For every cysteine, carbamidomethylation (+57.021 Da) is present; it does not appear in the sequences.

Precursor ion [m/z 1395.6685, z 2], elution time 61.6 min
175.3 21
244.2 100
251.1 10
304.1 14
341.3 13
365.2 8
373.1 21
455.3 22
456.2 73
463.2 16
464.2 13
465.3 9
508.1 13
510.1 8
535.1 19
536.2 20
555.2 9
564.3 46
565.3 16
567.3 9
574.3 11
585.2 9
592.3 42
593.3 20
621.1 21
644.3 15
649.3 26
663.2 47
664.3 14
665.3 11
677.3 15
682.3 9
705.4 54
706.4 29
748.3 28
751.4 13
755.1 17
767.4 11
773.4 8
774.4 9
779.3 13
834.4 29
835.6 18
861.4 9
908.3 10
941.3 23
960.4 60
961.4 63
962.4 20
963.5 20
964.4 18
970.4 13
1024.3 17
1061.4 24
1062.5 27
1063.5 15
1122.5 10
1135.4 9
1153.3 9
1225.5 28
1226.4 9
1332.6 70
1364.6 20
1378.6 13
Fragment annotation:
304.1	y2
464.2	y3
535.1	y4
663.2	y6
960.4	y9
1061.4	y10
767.4	y14++
341.3	b3
455.3	b4
592.3	b5
705.4	b6
834.4	b7
963.5	b8
574.3	b5-H2O
564.3	a5
677.3	a6
593.3	b5 13C
664.3	y6 13C
706.4	b6 13C
Sequences that fit: {"LVQNHLEEM[+15.9949]M[+15.9949]PVIYTPTVGAACER": 0.99}
Formula: C119H192N32O39S3 | Monoisotopic mass: 2789.3187 Da | Mass error: +1.4 ppm | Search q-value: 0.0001 | Measured neutral mass: 2789.322 Da | Order not fixed by the main ion series: L1-Q3, P11-Y14, P16-V18, G19-A20, E23-R24

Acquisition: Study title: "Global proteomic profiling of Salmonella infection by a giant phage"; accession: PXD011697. Sample organism: Salmonella phage SPN3US. The sample: material: cells; medium: M9CA medium with glucose. Proteolysis: trypsin. The mass spectrometer used for acquisition was Orbitrap Fusion Lumos. Fragments were measured at unit resolution, so match them within 0.5 m/z.